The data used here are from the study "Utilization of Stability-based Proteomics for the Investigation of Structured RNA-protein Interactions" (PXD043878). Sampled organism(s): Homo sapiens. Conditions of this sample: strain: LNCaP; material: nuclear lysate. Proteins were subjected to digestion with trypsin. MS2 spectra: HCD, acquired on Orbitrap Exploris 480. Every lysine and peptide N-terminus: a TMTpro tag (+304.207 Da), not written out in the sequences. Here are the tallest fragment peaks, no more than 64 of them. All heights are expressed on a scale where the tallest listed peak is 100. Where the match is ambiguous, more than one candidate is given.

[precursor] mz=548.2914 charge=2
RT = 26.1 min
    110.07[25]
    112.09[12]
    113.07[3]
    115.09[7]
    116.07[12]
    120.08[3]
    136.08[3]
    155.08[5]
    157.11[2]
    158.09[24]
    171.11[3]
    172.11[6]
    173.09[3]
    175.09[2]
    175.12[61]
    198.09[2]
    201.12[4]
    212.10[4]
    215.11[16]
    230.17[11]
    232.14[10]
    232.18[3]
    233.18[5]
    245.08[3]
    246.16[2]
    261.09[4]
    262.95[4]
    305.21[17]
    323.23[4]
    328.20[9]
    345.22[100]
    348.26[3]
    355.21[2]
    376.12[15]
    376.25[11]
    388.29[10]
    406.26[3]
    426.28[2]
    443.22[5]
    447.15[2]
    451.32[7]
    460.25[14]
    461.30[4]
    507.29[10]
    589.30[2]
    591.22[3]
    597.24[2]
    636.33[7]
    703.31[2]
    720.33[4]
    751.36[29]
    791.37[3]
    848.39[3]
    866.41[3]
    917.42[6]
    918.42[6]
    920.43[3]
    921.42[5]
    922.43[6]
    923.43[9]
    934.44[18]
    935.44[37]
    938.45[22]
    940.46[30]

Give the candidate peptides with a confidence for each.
{"AMEDLGR": 0.99}

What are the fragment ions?
- imm R-NH3, 112.09
- y1-H2O+, 157.11
- y1-NH3+, 158.09
- internal LG, 171.11
- y1+, 175.12
- y2-NH3+, 215.11
- y2+, 232.14
- internal ED, 245.08
- internal ME, 261.09
- whole tag, 305.21
- y3-NH3+, 328.20
- y3+, 345.22
- a1+, 348.26
- internal MED, 376.12
- b1+, 376.25
- y4-NH3+, 443.22
- y4+, 460.25
- b2+, 507.29
- y5+, 589.30
- b3+, 636.33
- y6-NH3+, 703.31
- y6+, 720.33
- b4+, 751.36

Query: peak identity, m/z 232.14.
m/z 232.14 corresponds to y2+, i.e. the last 2 residues (GR), charge 1+.

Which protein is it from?
Long-chain-fatty-acid--CoA ligase 1 (ACSL1, P33121), residues 250 to 256.

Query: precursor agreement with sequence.
m/z calculated: 548.2930. Resulting error: -3.0 ppm.

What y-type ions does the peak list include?
y1, y2, y3, y4, y5 and y6.